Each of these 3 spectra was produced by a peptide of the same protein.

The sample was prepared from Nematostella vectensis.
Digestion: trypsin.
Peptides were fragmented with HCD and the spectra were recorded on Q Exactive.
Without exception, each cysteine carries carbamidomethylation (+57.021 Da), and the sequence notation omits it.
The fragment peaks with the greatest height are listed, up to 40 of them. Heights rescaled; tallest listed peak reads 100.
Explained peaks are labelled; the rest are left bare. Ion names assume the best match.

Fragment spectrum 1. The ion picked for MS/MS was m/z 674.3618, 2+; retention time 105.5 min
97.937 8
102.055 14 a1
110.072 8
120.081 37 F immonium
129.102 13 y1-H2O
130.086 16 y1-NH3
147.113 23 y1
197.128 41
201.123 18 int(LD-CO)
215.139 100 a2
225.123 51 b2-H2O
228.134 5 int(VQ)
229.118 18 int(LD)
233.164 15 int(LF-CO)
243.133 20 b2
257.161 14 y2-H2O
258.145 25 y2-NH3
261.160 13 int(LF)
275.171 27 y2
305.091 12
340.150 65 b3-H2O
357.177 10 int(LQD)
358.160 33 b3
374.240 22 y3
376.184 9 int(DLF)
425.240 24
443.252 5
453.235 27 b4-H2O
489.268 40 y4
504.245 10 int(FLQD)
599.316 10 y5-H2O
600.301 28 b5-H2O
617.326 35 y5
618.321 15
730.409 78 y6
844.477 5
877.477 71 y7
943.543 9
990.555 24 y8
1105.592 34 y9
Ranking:
* ELDLFLQDVQK | 99%

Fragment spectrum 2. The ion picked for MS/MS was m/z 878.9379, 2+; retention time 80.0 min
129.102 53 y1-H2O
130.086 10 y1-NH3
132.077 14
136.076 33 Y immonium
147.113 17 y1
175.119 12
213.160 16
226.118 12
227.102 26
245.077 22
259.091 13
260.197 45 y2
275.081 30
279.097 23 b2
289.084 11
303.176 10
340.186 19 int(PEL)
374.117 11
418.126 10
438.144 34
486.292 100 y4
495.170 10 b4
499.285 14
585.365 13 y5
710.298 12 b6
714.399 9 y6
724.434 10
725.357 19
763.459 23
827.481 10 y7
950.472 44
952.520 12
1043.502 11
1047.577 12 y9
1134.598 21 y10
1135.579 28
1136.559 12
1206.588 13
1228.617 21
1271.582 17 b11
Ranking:
* YDTDKSGYIEVPELK | 99%

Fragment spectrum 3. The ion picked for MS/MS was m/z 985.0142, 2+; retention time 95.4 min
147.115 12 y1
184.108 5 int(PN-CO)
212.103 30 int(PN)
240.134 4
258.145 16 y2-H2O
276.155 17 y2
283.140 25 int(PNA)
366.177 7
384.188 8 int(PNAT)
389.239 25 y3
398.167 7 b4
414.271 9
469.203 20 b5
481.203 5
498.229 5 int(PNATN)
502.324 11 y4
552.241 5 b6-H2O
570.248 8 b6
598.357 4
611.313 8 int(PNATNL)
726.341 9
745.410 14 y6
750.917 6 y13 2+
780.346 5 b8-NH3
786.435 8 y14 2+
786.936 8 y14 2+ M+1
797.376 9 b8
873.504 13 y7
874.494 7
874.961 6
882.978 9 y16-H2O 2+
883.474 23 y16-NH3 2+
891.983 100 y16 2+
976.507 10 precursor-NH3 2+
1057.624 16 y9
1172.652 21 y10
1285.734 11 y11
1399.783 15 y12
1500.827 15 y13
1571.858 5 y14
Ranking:
* ADPNATNLDALKNEILEK | 99%

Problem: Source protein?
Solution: EF-hand domain-containing protein (NEMVEDRAFT_v1g236565, A7RRJ5).

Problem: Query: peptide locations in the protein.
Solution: ELDLFLQDVQK (46-56), ADPNATNLDALKNEILEK (57-74), YDTDKSGYIEVPELK (120-134).

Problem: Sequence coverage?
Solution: 44 of 187 amino acid residues (24%).